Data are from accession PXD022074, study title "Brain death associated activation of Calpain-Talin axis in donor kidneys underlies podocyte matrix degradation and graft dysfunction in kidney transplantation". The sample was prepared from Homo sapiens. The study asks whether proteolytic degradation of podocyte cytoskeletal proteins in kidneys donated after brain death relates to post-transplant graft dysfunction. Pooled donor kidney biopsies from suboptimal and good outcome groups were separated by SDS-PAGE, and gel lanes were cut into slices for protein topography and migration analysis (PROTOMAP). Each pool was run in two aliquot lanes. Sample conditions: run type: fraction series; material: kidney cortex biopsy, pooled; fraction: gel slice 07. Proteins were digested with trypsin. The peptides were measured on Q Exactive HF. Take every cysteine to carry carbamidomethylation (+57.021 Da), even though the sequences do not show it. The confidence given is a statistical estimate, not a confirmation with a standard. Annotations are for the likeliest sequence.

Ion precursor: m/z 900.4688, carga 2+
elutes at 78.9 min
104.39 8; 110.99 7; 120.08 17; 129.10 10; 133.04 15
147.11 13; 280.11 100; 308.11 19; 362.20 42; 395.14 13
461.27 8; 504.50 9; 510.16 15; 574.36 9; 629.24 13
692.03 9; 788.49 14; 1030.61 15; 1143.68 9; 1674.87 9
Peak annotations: [(147.11, "y1 +K"), (362.20, "y3 +SQ"), (461.27, "y4 +V"), (574.36, "y5 +L"), (788.49, "y7 +LT"), (1030.61, "y9 +EL"), (1143.68, "y10 +I"), (308.11, "b2 +CF"), (395.14, "b3 +S"), (510.16, "b4 +D"), (129.10, "y1-H2O"), (133.04, "a1"), (280.11, "a2"), (120.08, "imm(F)")]
Call: CFSDFIELLTLVSQK
Confidence: 99%
PTMs: only the fixed ones
Calculated monoisotopic mass: 1798.9175 Da
Precursor error: +3.1 ppm
Share of listed intensity explained: 84%
Bonds covered: 10 of 14
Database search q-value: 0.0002
From protein: Large neutral amino acids transporter small subunit 2 (SLC7A8, Q9UHI5)
Location: 475-489
Protein's organism: Homo sapiens
Measured neutral mass: 1798.923 Da